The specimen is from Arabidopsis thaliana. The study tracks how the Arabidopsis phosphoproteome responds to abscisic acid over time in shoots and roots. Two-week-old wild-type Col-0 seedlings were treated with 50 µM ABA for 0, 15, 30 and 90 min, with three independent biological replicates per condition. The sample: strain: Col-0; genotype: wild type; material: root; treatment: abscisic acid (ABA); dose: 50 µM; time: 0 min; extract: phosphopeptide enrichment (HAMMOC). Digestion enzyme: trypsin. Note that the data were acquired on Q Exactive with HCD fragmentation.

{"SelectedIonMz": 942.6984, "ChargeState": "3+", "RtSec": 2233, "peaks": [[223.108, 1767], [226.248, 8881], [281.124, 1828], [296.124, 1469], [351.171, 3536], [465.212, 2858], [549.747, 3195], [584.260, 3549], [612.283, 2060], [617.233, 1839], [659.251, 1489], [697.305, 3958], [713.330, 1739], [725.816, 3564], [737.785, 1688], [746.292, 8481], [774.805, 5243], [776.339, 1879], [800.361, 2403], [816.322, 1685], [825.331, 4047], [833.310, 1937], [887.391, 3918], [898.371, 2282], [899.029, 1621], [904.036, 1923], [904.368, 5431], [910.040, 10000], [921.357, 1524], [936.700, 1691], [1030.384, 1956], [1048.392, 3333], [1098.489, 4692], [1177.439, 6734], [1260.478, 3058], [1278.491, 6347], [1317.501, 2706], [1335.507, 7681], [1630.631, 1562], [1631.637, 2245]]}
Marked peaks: 351.171 y3 +GM[Oxidation]K | 465.212 y4 +N | 612.283 y5 +F | 713.330 y6 +T | 800.361 y7 +S | 887.391 y8 +S | 1098.489 y10 +PN | 549.747 y10(2+) | 746.292 y13(2+) +PES[Phospho] | 774.805 y14(2+) +G | 825.331 y15(2+) +T | 617.233 b5 | 833.310 b7 +ES | 1048.392 b9 +SQ | 1177.439 b10 +E | 1278.491 b11 +T | 1335.507 b12 +G | 584.260 y11-98(2+) | 697.305 y13-98(2+) | 737.785 y13-17(2+) | 725.816 y14-98(2+) | 1631.637 y15-18 | 776.339 y15-98(2+) | 816.322 y15-18(2+) | 1030.384 b9-18 | 1260.478 b11-18 | 1317.501 b12-18 | 659.251 b12-18(2+) | 1630.631 b15-98 | 921.357 b17-98(2+) | 223.108 a2 | 910.040 p-98(3+) | 936.700 p-18(3+)
Likeliest peptide: SYNDHESSQETGPES[Phospho]PNSSTFNGM[Oxidation]K
Est. probability: 99%
PTMs: phosphorylation on S15 and oxidation on M24; Formula: C111H165N32O51PS; Calculated mass: 2825.0760 Da; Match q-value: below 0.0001; From protein: Probable WRKY transcription factor 65 (WRKY65, Q9LP56); Position in protein: 10-34; Taxon: Arabidopsis thaliana; Measured neutral mass: 2825.073 Da; Stretches of unproven order: S1-H5, E6-S7, S8-Q9, P13-S15, P16-N17, G23-K25